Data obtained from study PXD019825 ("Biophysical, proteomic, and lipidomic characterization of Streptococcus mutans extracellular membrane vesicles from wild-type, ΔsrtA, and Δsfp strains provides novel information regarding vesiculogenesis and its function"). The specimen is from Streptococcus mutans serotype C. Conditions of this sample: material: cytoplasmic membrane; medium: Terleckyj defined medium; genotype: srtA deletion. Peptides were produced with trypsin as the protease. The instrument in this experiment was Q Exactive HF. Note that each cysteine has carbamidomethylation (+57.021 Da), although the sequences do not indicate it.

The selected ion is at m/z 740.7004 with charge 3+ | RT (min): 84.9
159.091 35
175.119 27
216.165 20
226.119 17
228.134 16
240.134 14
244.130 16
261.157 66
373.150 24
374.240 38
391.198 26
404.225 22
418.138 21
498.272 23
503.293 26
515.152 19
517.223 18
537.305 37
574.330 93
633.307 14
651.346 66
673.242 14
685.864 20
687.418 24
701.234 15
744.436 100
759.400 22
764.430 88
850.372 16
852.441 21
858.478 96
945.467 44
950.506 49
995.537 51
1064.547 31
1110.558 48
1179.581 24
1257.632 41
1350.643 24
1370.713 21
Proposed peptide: N[+0.9840]SKGEWFLFDHNGIAVTGAR (moderate, 80%); else none of these (very weak, 20%)
Neutral mass: 2219.079 Da
Peak annotations:
y8 744.436
y9 858.478
y6 574.330
y10 995.537
y11 1110.558
y17^2+ 945.467
y12 1257.632
W immonium 159.091
y1 175.119
y5 503.293
internal GEW 373.150
y7 687.418
y10^2+ 498.272
y4 404.225
y14^2+ 759.400
y13 1370.713
y15^2+ 852.441
y13^2+ 685.864
b5 517.223
b7 850.372